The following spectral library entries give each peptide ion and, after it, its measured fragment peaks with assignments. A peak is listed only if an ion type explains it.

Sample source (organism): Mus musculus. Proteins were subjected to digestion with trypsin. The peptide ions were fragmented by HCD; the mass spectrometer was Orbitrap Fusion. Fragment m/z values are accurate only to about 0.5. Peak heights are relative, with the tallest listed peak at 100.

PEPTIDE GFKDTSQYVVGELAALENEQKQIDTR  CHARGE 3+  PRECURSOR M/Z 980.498
136.13 (7%) immonium Y
175.11 (8%) y1
177.09 (10%) a2
276.13 (100%) y2
391.12 (16%) y3
448.21 (24%) b4
449.20 (7%) b4 13C
504.37 (10%) y4
549.21 (14%) b5
566.39 (9%) y9²⁺
632.34 (18%) y5
636.37 (8%) b6
687.49 (10%) y11²⁺
758.57 (11%) y13²⁺
760.35 (10%) y6
764.30 (8%) b7
814.98 (12%) y14²⁺
888.45 (10%) y7
908.16 (34%) y16²⁺
912.89 (62%) y24³⁺
957.73 (31%) y17²⁺
974.80 (33%) p-H2O³⁺
1007.38 (25%) y18²⁺
1026.40 (14%) b9 or b19²⁺
1088.88 (35%) y19²⁺
1131.56 (18%) y9
1132.53 (13%) y9 13C
1152.80 (21%) y20²⁺
1246.95 (25%) y22²⁺
1260.59 (15%) y10
1304.42 (55%) y23²⁺
1333.11 (31%) b24²⁺
1368.54 (11%) y24²⁺
1373.65 (14%) y11
1374.65 (14%) y11 13C
1444.71 (13%) y12
1445.75 (11%) y12 13C
1515.76 (8%) y13
Reliability: 99%

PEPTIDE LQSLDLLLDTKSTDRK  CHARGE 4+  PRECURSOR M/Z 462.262
129.13 (52%) y1-H2O
225.14 (15%) b2-NH3
242.22 (28%) b2
303.16 (21%) y2
367.69 (21%) y6²⁺
418.34 (53%) y3 or y7²⁺
475.70 (50%) y8²⁺
523.36 (20%) y9-H2O²⁺
532.38 (100%) y9²⁺
557.27 (22%) b5
589.03 (40%) y10²⁺
606.31 (59%) y5
607.28 (19%) y5 13C
642.29 (7%) a6
645.64 (7%) y11²⁺
702.98 (11%) y12²⁺
734.35 (12%) y6
735.41 (4%) y6 13C
835.46 (15%) y7
836.47 (3%) y7 13C
950.36 (6%) y8
1063.63 (3%) y9
Reliability: 99%